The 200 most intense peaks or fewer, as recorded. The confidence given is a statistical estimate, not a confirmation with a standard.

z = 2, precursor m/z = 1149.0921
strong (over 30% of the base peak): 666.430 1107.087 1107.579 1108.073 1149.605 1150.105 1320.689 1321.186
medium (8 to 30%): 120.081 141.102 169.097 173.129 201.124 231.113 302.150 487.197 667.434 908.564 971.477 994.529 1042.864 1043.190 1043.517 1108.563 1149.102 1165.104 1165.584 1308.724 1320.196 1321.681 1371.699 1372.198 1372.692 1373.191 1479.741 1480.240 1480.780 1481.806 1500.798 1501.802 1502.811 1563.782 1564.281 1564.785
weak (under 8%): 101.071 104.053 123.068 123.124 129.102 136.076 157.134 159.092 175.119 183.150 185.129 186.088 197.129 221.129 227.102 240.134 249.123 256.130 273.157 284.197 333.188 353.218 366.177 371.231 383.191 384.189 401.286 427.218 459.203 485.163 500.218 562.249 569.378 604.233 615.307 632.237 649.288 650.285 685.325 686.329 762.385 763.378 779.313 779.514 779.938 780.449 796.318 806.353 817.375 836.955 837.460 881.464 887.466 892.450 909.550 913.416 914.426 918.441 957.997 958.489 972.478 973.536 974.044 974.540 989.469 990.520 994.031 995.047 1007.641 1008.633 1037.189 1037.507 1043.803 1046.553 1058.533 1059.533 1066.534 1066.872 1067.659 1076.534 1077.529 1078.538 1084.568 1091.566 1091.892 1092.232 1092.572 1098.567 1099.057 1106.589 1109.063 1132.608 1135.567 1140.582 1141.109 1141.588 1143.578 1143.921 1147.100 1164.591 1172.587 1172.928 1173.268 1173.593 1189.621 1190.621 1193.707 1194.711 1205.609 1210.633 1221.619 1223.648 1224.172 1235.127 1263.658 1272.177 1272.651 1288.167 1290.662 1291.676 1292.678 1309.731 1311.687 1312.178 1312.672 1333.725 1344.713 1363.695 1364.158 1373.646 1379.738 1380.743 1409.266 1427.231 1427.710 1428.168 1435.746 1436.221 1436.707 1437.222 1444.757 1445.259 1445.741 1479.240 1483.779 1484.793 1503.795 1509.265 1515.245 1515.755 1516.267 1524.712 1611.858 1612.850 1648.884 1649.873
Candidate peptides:
* AIVSEDAMTADWVELPPALLR: 0.90
Chemical formula: C103H165N25O32S; Monoisotopic mass: 2296.1773 Da; Matched intensity: 14%; Backbone bonds with an ion: 16 of 20; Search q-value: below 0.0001; Measured neutral mass: 2296.170 Da
Fragment assignments:
104.05  imm. M
157.13  a_2
159.09  imm. W
175.12  y_1
185.13  b_2
284.20  b_3
353.22  b_4-H2O
371.23  b_4
401.29  y_3
569.38  y_5
615.31  b_6
666.43  y_6
667.43  y_6 isotope
686.33  b_7
779.51  y_7
817.38  b_8
908.56  y_8
918.44  b_9
989.47  b_10
1007.64  y_9
1140.58  parent-NH3++
1149.10  parent++
1193.71  y_10
1194.71  y_10 isotope
1308.72  y_11
1309.73  y_11 isotope
1611.86  y_14
1612.85  y_14 isotope
Looks chimeric with: NANSDFFPITISNILSNDGTR [z=2] - b_2 186.09, y_3 333.19, y_6 649.29, y_10 1076.53, y_11 1189.62, y_12 1290.66, y_14 1500.80

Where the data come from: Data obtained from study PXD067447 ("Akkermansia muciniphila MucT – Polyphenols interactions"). The sample was taken from Akkermansia muciniphila ATCC BAA-835. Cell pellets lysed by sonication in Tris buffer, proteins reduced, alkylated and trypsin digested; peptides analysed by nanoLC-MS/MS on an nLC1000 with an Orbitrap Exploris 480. Sample details: strain: MucT (ATCC BAA-835); material: cells; medium: basal medium; treatment: vehicle control; time: 12 h. Digested with trypsin. The measurements used Orbitrap Exploris 480 as the mass spectrometer and HCD for fragmentation.